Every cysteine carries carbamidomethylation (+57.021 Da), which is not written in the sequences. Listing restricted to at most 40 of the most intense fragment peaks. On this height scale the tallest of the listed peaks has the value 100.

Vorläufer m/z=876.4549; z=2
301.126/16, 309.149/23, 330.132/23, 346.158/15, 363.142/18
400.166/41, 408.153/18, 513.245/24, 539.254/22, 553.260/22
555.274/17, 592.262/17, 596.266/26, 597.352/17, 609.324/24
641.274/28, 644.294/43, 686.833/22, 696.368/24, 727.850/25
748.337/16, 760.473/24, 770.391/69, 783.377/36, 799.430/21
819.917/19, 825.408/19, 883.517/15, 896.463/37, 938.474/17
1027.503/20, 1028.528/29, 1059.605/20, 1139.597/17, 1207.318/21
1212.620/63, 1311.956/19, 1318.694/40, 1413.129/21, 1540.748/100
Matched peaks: y5 = 609.324, y6 = 696.368, y7 = 783.377, y8 = 896.463, y9 = 1027.503, y14++ = 770.391, y15++ = 819.917, int(PACA) = 400.166, int(PACAIM) = 644.294
Sequences that fit:
  IVPACAIMISSYELGK, 90%
Elemental formula: C78H130N18O23S2; Error: -2.6 ppm; Matched intensity: 29%; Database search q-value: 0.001; Order taken from the database: P3-I7, Y12-K16

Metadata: The sample analysed here came from Mus musculus. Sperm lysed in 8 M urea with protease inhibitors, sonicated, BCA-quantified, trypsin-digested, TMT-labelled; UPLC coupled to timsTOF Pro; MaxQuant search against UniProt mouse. Sample conditions: material: sperm from caudal epididymis; time: 8 weeks old; multiplexed genotypes: Tmem232 knockout and wild type. Proteolytic enzyme: trypsin. Instrument for these spectra: timsTOF Pro. Multiply charged fragments may be listed at their singly charged m/z, since the data were charge-deconvoluted.